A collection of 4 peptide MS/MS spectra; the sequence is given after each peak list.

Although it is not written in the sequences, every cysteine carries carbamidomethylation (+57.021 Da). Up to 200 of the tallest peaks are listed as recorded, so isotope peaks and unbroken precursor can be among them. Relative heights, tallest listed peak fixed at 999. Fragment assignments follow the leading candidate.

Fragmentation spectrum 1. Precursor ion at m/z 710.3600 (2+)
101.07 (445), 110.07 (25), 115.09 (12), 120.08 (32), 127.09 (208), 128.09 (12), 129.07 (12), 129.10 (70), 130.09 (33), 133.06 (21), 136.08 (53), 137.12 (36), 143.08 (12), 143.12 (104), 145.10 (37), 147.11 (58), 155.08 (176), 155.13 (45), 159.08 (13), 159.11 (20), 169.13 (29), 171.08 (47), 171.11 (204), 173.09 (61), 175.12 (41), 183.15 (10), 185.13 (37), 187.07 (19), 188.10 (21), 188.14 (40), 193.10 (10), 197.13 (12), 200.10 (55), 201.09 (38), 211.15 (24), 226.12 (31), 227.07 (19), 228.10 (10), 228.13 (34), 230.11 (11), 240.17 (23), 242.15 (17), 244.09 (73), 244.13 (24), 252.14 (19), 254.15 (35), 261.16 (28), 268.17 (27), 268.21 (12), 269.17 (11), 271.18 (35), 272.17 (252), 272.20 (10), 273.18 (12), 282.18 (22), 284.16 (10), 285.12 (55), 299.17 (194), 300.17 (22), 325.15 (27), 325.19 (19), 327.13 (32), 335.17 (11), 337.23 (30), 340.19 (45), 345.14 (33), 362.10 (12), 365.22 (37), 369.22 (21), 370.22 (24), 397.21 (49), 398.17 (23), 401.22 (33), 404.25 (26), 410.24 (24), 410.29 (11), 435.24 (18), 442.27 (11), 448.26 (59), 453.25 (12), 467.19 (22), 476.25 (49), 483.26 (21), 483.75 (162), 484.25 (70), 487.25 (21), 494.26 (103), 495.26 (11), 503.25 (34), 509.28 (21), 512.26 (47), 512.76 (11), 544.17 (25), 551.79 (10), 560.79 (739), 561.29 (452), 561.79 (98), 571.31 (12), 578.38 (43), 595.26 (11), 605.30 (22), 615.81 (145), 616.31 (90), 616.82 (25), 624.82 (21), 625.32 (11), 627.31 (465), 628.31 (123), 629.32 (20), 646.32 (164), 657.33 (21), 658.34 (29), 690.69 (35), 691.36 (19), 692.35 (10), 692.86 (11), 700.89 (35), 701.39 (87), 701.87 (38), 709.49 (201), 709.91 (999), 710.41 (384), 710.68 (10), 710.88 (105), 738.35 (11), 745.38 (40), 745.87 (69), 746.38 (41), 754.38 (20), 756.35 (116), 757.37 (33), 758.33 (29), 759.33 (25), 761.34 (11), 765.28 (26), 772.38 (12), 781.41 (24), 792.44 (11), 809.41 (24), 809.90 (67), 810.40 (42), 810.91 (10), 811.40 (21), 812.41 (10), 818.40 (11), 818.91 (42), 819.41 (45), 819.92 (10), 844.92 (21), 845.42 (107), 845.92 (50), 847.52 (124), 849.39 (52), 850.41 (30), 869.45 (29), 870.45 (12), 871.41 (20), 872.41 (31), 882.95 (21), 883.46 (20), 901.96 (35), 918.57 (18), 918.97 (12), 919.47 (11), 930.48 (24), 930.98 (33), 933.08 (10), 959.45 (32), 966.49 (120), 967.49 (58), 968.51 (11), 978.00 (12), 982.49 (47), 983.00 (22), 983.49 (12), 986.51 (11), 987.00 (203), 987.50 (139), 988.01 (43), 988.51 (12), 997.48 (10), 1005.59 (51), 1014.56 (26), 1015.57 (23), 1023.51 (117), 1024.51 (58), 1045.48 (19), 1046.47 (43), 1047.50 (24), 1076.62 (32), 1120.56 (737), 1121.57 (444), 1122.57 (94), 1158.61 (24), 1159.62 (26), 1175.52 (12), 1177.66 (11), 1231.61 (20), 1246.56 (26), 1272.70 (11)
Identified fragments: 175.12 (y1 +R), 272.17 (y2 +P), 401.22 (y3 +E), 627.31 (y5 +PE), 756.35 (y6 +E), 966.49 (y8 +PL), 483.75 (y8(2+)), 1023.51 (y9 +G), 512.26 (y9(2+)), 1120.56 (y10 +P), 560.79 (y10(2+)), 171.11 (b2 +VA), 397.21 (b4 +Q[Deamidated]P), 738.35 (y6-18), 503.25 (y9-18(2+)), 1231.61 (y11-18), 143.12 (a2), 127.09 (internal-PG-28), 155.08 (internal-PG), 173.09 (internal-AQ[Deamidated]-28), 183.15 (internal-PL-28), 201.09 (internal-AQ[Deamidated]), 211.15 (internal-PL), 252.14 (internal-PGP), 268.17 (internal-GPL), 340.19 (internal-PLE), 365.22 (internal-PGPL), 494.26 (internal-PGPLE), 128.09 (internal-PG-28 13C), 269.17 (internal-GPL 13C), 273.18 (y2 13C), 484.25 (y8(2+) 13C), 495.26 (internal-PGPLE 13C), 512.76 (y9(2+) 13C), 561.29 (y10(2+) 13C), 561.79 (y10(2+) 13C2), 628.31 (y5 13C), 629.32 (y5 13C2), 967.49 (y8 13C), 1024.51 (y9 13C), 1121.57 (y10 13C), 1122.57 (y10 13C2)
Putative peptide: VAQ[Deamidated]PGPLEPEEPR
ID confidence: 0.90
Also possible: VAQPGPLEPEEPR isolated at M+1 [0.10]
The extra dalton could be deamidation or an isotope peak.
Modifications: deamidation on Q3; Chemical formula: C62H98N16O22; Calculated monoisotopic mass: 1418.7042 Da; Precursor mass error: +0.9 ppm; Order taken from the database: V1-A2, P6-L7, P9-E10

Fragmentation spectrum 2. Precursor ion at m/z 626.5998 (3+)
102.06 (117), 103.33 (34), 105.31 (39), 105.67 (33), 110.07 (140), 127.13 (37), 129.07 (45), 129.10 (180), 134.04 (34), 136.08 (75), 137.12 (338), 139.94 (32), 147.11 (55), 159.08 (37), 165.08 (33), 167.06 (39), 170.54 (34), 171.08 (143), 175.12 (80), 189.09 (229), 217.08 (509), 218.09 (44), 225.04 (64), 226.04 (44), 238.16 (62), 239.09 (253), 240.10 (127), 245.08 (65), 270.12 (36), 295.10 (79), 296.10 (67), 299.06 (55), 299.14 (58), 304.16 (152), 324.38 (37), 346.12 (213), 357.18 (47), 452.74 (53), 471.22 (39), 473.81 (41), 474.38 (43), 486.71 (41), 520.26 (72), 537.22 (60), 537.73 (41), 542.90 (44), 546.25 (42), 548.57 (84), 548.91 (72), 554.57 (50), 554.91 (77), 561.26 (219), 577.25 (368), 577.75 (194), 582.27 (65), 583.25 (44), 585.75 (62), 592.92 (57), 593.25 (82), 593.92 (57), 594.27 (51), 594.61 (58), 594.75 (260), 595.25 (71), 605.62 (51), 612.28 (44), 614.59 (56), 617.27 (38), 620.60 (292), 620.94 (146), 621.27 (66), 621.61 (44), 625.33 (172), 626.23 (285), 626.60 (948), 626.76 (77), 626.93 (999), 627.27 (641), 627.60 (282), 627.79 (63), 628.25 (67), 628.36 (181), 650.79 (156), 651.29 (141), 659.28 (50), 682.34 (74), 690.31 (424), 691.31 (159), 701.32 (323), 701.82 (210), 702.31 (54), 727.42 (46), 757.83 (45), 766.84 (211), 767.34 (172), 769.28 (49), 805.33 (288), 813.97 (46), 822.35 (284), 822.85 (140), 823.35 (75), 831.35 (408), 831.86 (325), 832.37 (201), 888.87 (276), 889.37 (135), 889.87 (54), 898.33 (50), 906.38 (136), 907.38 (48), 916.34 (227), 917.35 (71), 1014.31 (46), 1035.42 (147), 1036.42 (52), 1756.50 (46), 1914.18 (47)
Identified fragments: 175.12 (y1 +R), 304.16 (y2 +E), 561.26 (y4 +QE), 690.31 (y5 +E), 805.33 (y6 +N[Deamidated]), 906.38 (y7 +T), 1035.42 (y8 +E), 582.27 (y9(2+) +K), 650.79 (y10(2+) +H), 701.32 (y11(2+) +T), 766.84 (y12(2+) +M), 831.35 (y13(2+) +E), 554.57 (y13(3+)), 888.87 (y14(2+) +D), 592.92 (y14(3+)), 217.08 (b2 +TD), 346.12 (b3 +E), 486.71 (b8(2+)), 537.22 (b9(2+) +T), 594.75 (b10(2+) +N[Deamidated]), 757.83 (y12-18(2+)), 822.35 (y13-18(2+)), 189.09 (a2), 620.60 (precursor-18(3+)), 626.60 (precursor(3+)), 245.08 (internal-DE), 102.06 (imm(E)), 110.07 (imm(H)), 218.09 (b2 13C), 554.91 (y13(3+) 13C), 593.25 (y14(3+) 13C), 595.25 (b10(2+) 13C), 620.94 (precursor-18(3+) 13C), 621.27 (precursor-18(3+) 13C2), 626.93 (precursor(3+) 13C), 627.27 (precursor(3+) 13C2), 651.29 (y10(2+) 13C), 691.31 (y5 13C), 701.82 (y11(2+) 13C), 702.31 (y11(2+) 13C2), 767.34 (y12(2+) 13C), 822.85 (y13-18(2+) 13C), 823.35 (y13-18(2+) 13C2), 831.86 (y13(2+) 13C), 832.37 (y13(2+) 13C2), 889.37 (y14(2+) 13C), 889.87 (y14(2+) 13C2), 907.38 (y7 13C), 1036.42 (y8 13C)
Putative peptide: TDEMTHKETN[Deamidated]EQEER
ID confidence: 0.99
Modifications: deamidation on N10; Chemical formula: C73H116N22O34S; Calculated monoisotopic mass: 1876.7745 Da; Precursor mass error: +1.6 ppm; Order taken from the database: Q12-E13

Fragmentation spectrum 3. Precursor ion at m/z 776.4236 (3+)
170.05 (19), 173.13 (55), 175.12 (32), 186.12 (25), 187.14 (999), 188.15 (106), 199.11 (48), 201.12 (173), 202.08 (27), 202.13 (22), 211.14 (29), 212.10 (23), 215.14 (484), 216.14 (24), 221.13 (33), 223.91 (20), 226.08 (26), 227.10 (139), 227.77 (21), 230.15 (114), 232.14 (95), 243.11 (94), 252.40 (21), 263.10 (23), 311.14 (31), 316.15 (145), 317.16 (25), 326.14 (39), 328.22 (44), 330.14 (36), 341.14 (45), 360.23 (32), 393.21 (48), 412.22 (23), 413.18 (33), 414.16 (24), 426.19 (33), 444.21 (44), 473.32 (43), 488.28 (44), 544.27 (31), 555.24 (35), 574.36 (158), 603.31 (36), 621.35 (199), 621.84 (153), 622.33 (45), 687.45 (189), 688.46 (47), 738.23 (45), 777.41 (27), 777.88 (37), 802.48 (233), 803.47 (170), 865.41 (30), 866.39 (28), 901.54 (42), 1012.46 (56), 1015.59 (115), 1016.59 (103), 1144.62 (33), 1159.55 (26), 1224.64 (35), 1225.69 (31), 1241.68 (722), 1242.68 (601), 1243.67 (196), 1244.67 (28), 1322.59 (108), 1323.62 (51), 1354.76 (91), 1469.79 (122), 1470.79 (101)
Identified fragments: 175.12 (y1 +R), 232.14 (y2 +G), 360.23 (y3 +K), 473.32 (y4 +L), 574.36 (y5 +T), 687.45 (y6 +I), 802.48 (y7 +D), 901.54 (y8 +V), 1015.59 (y9 +N), 1144.62 (y10 +E), 1241.68 (y11 +P), 621.35 (y11(2+)), 1354.76 (y12 +I), 1469.79 (y13 +D), 215.14 (b2 +TI), 328.22 (b3 +L), 1224.64 (y11-17), 187.14 (a2), 173.13 (internal-LS-28), 186.12 (internal-KG), 199.11 (internal-PE-28), 201.12 (internal-LS), 202.08 (internal-SN), 211.14 (internal-IP), 227.10 (internal-PE), 243.11 (internal-NQ), 316.15 (internal-TVD), 330.14 (internal-SNQ), 341.14 (internal-PEN), 444.21 (internal-QTVD), 555.24 (internal-PENVD), 188.15 (a2 13C), 202.13 (internal-LS 13C), 216.14 (b2 13C), 621.84 (y11(2+) 13C), 1016.59 (y9 13C), 1242.68 (y11 13C), 1470.79 (y13 13C)
Putative peptide: TILSNQTVDIPENVDITLKGR isolated at M+1
ID confidence: 0.90
Modifications: none; Chemical formula: C100H172N28O35; Calculated monoisotopic mass: 2325.2540 Da; Order taken from the database: T1-I2, S4-V8

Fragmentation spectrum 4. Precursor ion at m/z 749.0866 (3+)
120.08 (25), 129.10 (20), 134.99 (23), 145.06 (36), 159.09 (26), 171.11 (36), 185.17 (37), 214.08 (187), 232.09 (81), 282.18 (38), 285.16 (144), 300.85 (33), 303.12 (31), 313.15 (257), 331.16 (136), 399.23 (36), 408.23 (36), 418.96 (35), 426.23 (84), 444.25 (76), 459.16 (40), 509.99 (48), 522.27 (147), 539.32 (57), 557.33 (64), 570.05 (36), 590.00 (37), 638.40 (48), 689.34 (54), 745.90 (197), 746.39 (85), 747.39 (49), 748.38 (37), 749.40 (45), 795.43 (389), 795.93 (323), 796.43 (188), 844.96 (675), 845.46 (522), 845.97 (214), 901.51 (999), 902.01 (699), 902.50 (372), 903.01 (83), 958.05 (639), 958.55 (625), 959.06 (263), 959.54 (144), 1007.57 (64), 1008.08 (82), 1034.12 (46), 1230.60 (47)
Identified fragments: 522.27 (y4), 689.34 (y11(2+)), 745.90 (y12(2+) +L), 795.43 (y13(2+) +V), 844.96 (y14(2+) +V), 901.51 (y15(2+) +L), 958.05 (y16(2+) +L), 1007.57 (y17(2+) +V), 145.06 (b2 +SG), 232.09 (b3 +S), 331.16 (b4 +V), 444.25 (b5 +L), 557.33 (b6 +L), 129.10 (y1-18), 214.08 (b3-18), 313.15 (b4-18), 426.23 (b5-18), 539.32 (b6-18), 638.40 (b7-18), 120.08 (imm(F)), 795.93 (y13(2+) 13C), 796.43 (y13(2+) 13C2), 902.01 (y15(2+) 13C), 902.50 (y15(2+) 13C2), 903.01 (y15(2+) 13C3), 958.55 (y16(2+) 13C), 1008.08 (y17(2+) 13C)
Putative peptide: SGSVLLVVLEEAQRKNPMFK
ID confidence: 0.90
Modifications: none; Chemical formula: C100H169N27O29S; Calculated monoisotopic mass: 2244.2300 Da; Precursor mass error: +3.5 ppm; Order taken from the database: S1-G2, E10-N16, P17-K20

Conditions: The sample is from Homo sapiens. Cleaved with trypsin. Fragmentation technique: HCD.